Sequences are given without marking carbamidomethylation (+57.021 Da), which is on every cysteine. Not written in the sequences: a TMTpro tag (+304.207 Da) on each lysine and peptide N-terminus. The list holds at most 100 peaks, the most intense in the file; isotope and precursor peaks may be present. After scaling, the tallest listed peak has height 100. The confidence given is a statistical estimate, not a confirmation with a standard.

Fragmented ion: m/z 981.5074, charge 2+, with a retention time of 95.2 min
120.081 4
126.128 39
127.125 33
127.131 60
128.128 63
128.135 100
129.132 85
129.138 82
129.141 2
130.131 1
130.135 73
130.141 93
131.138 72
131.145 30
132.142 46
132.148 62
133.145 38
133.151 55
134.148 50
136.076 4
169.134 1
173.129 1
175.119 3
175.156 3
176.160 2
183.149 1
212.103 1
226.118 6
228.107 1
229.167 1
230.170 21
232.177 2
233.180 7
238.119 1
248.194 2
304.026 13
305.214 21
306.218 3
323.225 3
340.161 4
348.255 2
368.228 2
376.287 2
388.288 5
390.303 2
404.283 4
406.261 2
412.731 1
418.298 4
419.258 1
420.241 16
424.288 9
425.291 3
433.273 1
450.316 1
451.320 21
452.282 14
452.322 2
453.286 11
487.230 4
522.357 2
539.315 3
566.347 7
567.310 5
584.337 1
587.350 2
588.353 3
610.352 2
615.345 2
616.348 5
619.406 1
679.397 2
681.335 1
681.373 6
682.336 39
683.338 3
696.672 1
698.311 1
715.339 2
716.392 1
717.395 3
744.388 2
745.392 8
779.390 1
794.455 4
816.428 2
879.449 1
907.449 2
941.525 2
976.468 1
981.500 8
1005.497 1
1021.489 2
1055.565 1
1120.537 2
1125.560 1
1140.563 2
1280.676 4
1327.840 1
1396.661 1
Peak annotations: {"128.135": "reporter ion", "130.141": "reporter ion", "129.132": "reporter ion", "129.138": "reporter ion", "130.135": "reporter ion", "131.138": "reporter ion", "128.128": "reporter ion", "132.148": "reporter ion", "127.131": "reporter ion", "133.151": "reporter ion", "134.148": "reporter ion", "132.142": "reporter ion", "126.128": "reporter ion", "682.336": "b_3+", "133.145": "reporter ion", "127.125": "reporter ion", "131.145": "reporter ion", "451.320": "y_1+", "305.214": "whole tag", "420.241": "b_1+", "566.347": "y_2+", "681.373": "y_3+", "567.310": "b_2+", "1280.676": "y_8+", "340.161": "internal-PQN", "120.081": "F immonium", "487.230": "internal-PQNF", "794.455": "y_4+", "683.338": "b_3+ isotope", "539.315": "a_2+", "306.218": "whole tag isotope", "1021.489": "b_6+", "715.339": "internal-PQNFLD", "129.141": "reporter ion", "452.322": "y_1+ isotope", "941.525": "y_5+", "907.449": "b_5+", "779.390": "b_4+", "1396.661": "b_9+", "130.131": "reporter ion", "1055.565": "y_6+", "879.449": "a_5+"}
Matches: {"DFDPQNFLDDK": "99%"}
Chemical formula: C76[13C]14H134N16[15N]4O28
Theoretical neutral mass: 1961.0028 Da
Precursor error: -1.3 ppm
Explained intensity: 85%
Backbone bonds with an ion: 10 of 10

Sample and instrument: The sample was prepared from Rattus norvegicus. Tissue lysed in RIPA buffer with inhibitors; SP3 digestion with trypsin; TMTpro 16-plex labelling; two fractions; nano-LC (UltiMate 3000, NanoMate ESI) on Q Exactive HF, top-15 data-dependent acquisition. Conditions of this sample: strain: Wistar (RjHan:WI), male; material: liver; fraction: 1. Proteolysis: trypsin. How were the spectra acquired? On Q Exactive HF, using HCD.